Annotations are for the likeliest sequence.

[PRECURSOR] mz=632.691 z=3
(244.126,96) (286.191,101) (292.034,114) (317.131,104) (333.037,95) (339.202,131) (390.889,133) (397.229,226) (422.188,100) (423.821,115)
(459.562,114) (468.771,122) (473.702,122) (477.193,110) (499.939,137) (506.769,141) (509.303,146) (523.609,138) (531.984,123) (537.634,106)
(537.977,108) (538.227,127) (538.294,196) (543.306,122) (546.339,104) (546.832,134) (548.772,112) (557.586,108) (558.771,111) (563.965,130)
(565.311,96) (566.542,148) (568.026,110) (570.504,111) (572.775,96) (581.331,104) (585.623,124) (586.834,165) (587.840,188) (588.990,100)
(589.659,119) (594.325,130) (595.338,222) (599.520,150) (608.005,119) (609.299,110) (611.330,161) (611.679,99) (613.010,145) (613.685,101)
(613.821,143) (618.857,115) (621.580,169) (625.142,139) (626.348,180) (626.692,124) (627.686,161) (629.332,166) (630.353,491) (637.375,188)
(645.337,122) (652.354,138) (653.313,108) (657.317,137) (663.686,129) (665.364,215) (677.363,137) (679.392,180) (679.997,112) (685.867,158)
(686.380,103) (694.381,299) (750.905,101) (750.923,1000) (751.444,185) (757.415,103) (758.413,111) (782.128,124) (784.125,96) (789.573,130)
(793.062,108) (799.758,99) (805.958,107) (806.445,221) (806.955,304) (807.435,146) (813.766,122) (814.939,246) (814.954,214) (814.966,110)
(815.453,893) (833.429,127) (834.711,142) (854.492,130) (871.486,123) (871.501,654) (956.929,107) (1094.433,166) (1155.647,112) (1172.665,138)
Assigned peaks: internal PIQ 339.202, y15+++ 581.331, y10++ 586.834, y16+++ 613.685, prec-H2O+++ 626.692, y11++ 630.353, y12-NH3++ 685.867, y12++ 694.381, y13++ 750.923, y14-NH3++ 806.445, y14++ 814.954, y15++ 871.501, y10-NH3+ 1155.647, y10+ 1172.665
Candidates, best first:
- GPIQLQSPSKEKRSLDL [strong, 90%]
PTMs: none; Matched intensity: 24%; Bond coverage: 7 of 16

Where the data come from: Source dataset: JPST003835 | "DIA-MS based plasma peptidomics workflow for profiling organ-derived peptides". Source species: Mus musculus. Endogenous peptide extraction from mouse plasma (6 µL equivalent) and organs (400 µg equivalent); timsTOF HT LC-MS with DDA and DIA acquisition; some liver DDA runs compare precursor charge ranges 1-5 and 2-5. Protease: none. Instrument of acquisition: timsTOF HT.